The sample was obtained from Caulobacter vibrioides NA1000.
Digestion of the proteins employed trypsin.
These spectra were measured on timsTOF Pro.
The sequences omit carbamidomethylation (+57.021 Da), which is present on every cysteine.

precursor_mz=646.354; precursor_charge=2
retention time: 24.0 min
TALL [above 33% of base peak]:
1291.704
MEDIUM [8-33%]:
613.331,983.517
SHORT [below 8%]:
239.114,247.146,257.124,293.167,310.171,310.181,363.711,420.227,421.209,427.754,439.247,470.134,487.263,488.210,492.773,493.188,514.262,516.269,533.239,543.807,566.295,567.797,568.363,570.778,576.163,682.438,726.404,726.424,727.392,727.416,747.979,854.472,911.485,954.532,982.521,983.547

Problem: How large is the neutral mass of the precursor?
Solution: 1290.693 Da = 2 × (m/z − 1.00728).

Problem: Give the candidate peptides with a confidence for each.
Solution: RVQ[+0.9840]EVLQQYK
Chance of being right: 95%

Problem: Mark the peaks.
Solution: 310.171: y2, 363.711: b6^2+, 420.227: y3-H2O, 421.209: y3-NH3, 514.262: b4, 566.295: y4, 613.331: b5, 726.424: b6, 854.472: b7, 954.532: a8, 982.521: b8, 1291.704: prec

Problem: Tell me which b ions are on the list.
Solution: b4, b5, b6, b7 and b8.

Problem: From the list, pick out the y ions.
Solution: y2 and y4.